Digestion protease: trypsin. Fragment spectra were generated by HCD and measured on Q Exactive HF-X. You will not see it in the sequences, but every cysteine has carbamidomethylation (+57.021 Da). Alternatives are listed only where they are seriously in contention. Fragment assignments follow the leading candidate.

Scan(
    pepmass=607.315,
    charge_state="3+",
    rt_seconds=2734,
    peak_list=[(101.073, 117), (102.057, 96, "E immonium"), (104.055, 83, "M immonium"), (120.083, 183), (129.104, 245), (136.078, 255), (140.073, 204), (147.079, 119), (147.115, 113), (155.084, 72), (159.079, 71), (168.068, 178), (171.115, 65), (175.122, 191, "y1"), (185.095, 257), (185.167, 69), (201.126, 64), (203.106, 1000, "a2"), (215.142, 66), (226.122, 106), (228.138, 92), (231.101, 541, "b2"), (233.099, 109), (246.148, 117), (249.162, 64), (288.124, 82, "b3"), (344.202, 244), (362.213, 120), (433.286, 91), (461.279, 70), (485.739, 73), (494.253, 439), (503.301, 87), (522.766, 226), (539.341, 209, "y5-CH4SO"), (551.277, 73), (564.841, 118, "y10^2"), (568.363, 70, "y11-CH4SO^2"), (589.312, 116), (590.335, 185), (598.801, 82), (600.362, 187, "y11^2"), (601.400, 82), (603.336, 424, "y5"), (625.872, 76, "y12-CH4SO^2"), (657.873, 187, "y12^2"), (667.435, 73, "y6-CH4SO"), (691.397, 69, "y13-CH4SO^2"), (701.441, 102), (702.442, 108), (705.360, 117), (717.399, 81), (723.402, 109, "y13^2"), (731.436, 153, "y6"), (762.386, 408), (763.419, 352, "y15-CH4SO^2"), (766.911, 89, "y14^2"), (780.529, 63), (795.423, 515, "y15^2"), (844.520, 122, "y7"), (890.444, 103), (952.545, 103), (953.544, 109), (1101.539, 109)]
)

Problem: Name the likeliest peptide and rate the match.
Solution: TEGSMDAGNLLKPM(+15.99)LAR
How sure: 99%

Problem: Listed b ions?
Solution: b2 and b3.

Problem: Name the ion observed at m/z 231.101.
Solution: Assignment for m/z 231.101: b2, i.e. the first 2 residues (TE), charge 1+.

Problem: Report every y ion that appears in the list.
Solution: y1, y5, y6, y7, y10, y11, y12, y13, y14 and y15.